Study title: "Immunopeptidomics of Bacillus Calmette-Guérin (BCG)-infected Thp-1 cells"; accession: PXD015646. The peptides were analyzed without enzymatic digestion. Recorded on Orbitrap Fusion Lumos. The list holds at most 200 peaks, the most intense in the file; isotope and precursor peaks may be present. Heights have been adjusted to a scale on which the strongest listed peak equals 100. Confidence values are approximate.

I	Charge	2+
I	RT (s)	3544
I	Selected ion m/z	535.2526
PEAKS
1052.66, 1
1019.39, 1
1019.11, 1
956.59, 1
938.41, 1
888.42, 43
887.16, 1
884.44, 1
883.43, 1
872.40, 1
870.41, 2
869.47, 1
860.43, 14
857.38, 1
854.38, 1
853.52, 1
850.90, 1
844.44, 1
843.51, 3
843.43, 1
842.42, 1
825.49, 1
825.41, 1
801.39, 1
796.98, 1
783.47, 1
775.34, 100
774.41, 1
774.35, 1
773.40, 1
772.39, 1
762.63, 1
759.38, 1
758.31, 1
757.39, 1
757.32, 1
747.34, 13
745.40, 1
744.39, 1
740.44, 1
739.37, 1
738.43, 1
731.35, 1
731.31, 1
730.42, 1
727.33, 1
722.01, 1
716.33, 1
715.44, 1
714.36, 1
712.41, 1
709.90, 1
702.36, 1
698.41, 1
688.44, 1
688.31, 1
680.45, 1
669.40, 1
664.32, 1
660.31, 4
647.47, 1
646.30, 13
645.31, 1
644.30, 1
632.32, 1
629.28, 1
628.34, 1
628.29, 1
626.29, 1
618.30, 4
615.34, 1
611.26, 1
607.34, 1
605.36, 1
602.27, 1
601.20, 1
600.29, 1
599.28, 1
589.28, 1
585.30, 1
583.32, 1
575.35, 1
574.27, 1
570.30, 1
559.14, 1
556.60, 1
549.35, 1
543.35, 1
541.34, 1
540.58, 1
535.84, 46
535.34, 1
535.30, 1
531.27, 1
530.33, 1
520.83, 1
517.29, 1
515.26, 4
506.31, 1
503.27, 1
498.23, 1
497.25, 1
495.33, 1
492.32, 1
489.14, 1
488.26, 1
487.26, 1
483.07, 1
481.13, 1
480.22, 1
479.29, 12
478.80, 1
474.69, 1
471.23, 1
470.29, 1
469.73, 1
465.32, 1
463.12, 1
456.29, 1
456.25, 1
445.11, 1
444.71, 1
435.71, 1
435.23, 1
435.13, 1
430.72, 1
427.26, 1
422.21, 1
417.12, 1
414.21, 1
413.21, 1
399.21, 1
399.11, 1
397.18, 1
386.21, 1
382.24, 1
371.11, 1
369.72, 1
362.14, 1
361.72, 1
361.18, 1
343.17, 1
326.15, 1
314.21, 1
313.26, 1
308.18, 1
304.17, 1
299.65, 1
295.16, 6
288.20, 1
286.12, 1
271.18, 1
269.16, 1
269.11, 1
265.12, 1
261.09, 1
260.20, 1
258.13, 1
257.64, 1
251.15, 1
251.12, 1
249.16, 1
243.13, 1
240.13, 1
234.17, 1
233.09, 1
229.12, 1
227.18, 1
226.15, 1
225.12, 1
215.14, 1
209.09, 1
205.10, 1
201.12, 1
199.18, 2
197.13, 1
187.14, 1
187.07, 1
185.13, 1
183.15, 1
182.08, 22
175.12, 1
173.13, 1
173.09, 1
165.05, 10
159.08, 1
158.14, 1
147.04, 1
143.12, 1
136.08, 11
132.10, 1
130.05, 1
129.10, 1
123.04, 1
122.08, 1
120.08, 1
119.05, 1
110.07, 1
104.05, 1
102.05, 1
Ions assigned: 182.08 y1 +Y, 295.16 y2 +L, 727.33 y6, 883.43 y7 +R, 187.07 b2 +DA, 343.17 b3 +R, 414.21 b4 +A, 515.26 b5 +T, 258.13 b5^2+, 646.30 b6 +M, 775.34 b7 +E, 888.42 b8 +L, 444.71 b8^2+, 326.15 b3-17, 397.18 b4-17, 497.25 b5-18, 498.23 b5-17, 628.29 b6-18, 758.31 b7-17, 870.41 b8-18, 435.71 b8-18^2+, 159.08 a2, 386.21 a4, 487.26 a5, 618.30 a6, 747.34 a7, 860.43 a8, 173.09 internal AT, 205.10 internal TM-28, 215.14 internal EL-28, 225.12 internal EL-18, 233.09 internal TM, 243.13 internal EL, 261.09 internal ME, 362.14 internal TME, 102.05 imm. E, 104.05 imm. M, 136.08 imm. Y, 488.26 a5 isotope, 884.44 y7 isotope
Interpretation: DARATMELY (confidence 98%)
Modifications: none
Formula: C45H72N12O16S
Monoisotopic mass: 1068.4910 Da
Mass error: -0.3 ppm
Intensity explained: 66%
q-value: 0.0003
Order not fixed by the main ion series: D1-A2